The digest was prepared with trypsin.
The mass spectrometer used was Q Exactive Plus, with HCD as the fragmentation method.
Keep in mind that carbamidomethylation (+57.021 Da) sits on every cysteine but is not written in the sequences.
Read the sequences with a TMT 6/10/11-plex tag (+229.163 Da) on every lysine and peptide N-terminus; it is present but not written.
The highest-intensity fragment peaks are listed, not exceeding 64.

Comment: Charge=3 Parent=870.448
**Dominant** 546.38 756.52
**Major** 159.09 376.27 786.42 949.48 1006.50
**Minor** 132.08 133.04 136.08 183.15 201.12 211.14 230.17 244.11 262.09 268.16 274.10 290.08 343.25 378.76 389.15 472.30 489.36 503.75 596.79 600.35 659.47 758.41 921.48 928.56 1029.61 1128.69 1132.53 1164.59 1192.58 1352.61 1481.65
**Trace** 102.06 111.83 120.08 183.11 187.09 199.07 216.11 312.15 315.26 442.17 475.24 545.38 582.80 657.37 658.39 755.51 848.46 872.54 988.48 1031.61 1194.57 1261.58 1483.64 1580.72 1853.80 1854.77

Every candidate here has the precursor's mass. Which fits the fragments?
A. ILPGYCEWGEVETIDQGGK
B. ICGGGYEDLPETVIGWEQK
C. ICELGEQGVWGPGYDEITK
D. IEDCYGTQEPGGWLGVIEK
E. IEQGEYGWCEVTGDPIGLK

Best fit: E
b and y ions matched in the spectrum: 2 for A, 3 for B, 2 for C, 3 for D and 21 for E.

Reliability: secure, 99%
Identified fragments: 756.52 y5 | 546.38 y3 | 159.09 Imm-W | 1006.50 b7 | 376.27 y1 | 786.42 b5 | 949.48 b6 | 1192.58 b8 | 290.08 int. CE | 183.15 int. PI-CO | 928.56 y7 | 1029.61 y8 | 230.17 intact tag | 378.76 y5^2 | 659.47 y4 | 489.36 y2 | 136.08 Imm-Y | 133.04 Imm-C(cam) | 1164.59 a8 | 472.30 b2 | 211.14 int. PI | 1481.65 b10 | 600.35 b3 | 244.11 int. GW | 201.12 int. VT | 389.15 int. CEV | 274.10 int. TGD | 343.25 b1 | 1352.61 b9 | 262.09 int. CE-CO | 268.16 int. PIG | 1128.69 y9 | 921.48 a6 | 657.37 b4 | 102.06 Imm-E | 1853.80 b14 | 1580.72 b11 | 988.48 b7-H2O | 216.11 int. GW-CO | 315.26 a1 | 183.11 int. VT-H2O